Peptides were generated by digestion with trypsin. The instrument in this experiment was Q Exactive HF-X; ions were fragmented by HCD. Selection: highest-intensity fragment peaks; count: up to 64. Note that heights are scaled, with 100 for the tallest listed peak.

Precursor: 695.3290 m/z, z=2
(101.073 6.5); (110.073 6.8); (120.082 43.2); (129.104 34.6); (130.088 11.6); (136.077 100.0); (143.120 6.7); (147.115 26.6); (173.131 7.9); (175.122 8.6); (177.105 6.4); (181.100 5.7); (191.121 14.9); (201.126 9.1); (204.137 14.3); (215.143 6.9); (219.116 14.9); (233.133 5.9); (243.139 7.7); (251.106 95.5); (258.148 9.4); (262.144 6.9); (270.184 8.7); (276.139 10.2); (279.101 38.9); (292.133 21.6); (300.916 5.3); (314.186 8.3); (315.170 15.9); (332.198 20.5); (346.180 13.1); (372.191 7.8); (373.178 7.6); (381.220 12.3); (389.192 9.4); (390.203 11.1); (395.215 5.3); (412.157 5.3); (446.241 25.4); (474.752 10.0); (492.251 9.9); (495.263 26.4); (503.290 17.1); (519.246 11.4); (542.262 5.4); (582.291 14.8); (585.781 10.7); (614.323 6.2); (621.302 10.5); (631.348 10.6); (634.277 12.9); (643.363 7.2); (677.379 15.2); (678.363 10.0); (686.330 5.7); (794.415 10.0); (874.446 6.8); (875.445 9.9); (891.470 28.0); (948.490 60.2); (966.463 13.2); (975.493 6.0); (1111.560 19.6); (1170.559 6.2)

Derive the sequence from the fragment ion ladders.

The precursor's neutral mass is 1388.643 Da, given m/z 695.3290 and charge 2+.

y series, C-terminal residue first, counted from water plus a proton (19.018):
y1 147.115: +128.097 = K
y2 262.144: +115.029 = D
y3 390.203: +128.059 = Q
y4 503.290: +113.087 = L/I
y5 631.348: +128.058 = Q
y6 794.415: +163.067 = Y
y7 891.470: +97.055 = P
y8 948.490: +57.020 = G
y9 1111.560: +163.070 = Y
MH+ minus the last y ion: 278.09 = possibly D + Y, or F + M, or M + M(+15.99)

Putting the steps together: {278.09}YGPYQLQDK. This is not a full sequence. I and L are not distinguished.

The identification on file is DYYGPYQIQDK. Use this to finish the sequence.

278.09: DY, 278.090 by calculation
Total: 1388.625 Da calculated, 1388.643 Da from the precursor.

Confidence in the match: confident, 99%
Fragment assignments: 101.073 (imm Q), 129.104 (y1-H2O), 130.088 (y1-NH3), 136.077 (imm Y), 147.115 (y1), 251.106 (a2), 262.144 (y2), 279.101 (b2), 292.133 (int. YQ), 372.191 (y3-H2O), 373.178 (y3-NH3), 390.203 (y3), 446.241 (y7 2+), 474.752 (y8 2+), 503.290 (y4), 614.323 (y5-NH3), 631.348 (y5), 686.330 (precursor-H2O 2+), 794.415 (y6), 874.446 (y7-NH3), 891.470 (y7), 948.490 (y8), 1111.560 (y9)